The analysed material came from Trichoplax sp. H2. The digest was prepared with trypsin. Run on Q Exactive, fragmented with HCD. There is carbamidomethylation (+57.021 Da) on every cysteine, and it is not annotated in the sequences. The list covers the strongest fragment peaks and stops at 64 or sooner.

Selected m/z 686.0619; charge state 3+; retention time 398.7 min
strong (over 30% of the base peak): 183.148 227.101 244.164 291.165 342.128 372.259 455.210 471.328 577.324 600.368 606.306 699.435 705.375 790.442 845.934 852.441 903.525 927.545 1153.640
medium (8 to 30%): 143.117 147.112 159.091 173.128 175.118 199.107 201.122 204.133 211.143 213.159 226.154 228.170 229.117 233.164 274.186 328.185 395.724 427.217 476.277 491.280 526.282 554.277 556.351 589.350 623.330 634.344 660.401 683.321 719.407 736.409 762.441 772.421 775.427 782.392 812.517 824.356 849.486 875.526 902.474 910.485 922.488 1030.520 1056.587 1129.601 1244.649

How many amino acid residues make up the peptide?
19 residues.

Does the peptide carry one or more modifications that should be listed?
No modification to report.

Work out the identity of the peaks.
1153.640  y10
577.324  y10++
903.525  b9
342.128  int PED
790.442  b8
244.164  y2
699.435  y6
227.101  int PE
600.368  y5
183.148  int LP-CO
927.545  y8
471.328  y4
372.259  y3
455.210  int LPED
719.407  b7
199.107  int PE-CO
1056.587  y9
226.154  y2-H2O
229.117  int DL
201.122  int DL-CO
683.321  int PEDLVE
147.112  y1
228.170  int VK
812.517  y7
1244.649  b12
554.277  int PEDLV
211.143  int LP
875.526  a9
213.159  int LV
328.185  int DLV
395.724  b8++

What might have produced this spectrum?
KIGASVYALPEDLVEVKPK, 0.99

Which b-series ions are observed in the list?
b7, b8, b9 and b12.

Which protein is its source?
Fimbrin (TRIADDRAFT_59479, B3S5U5, Trichoplax adhaerens), residues 585 to 603.

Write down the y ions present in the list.
y1, y2, y3, y4, y5, y6, y7, y8, y9 and y10.

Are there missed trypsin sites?
1 altogether: after K1.